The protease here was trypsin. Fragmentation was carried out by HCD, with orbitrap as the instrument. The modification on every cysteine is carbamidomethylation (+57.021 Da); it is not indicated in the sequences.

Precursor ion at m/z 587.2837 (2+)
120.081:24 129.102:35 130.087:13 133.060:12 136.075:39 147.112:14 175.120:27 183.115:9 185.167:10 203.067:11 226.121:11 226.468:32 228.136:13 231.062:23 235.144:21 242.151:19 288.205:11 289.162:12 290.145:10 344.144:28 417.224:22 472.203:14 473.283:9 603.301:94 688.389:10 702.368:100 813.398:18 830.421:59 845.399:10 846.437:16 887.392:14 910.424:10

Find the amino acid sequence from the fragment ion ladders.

Precursor: m/z 587.2837; charge: 2+; neutral mass: 1172.553 Da.

Take water plus a proton (19.018) as the start and read the y series from the C-terminus:
y1 175.120: +156.102 = R
y2 289.162: +114.042 = N
y3 417.224: +128.062 = Q
y4 603.301: +186.077 = W
y5 702.368: +99.067 = V
y6 830.421: +128.053 = Q
From the last y ion to the intact peptide (MH+): 343.14 = a gap, not read here

Reading from the N-terminal end, the b series starts at a proton (1.007):
b2 231.062: +230.055 = a gap consistent with D + D
b3 344.144: +113.082 = L/I
b4 472.203: +128.059 = Q

Partial sequence: <gap 230.055>LQVWQNR. L is written for L/I.

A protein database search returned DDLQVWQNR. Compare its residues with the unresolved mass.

230.055: DD, 230.054 by calculation
The whole peptide comes to 1172.557 Da, against 1172.553 measured.

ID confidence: very high
Peak annotations:
175.120 y1+
289.162 y2+
417.224 y3+
603.301 y4+
702.368 y5+
830.421 y6+
231.062 b2+
344.144 b3+
472.203 b4+
813.398 y6-NH3+
203.067 a2+
228.136 QV internal
242.151 LQ internal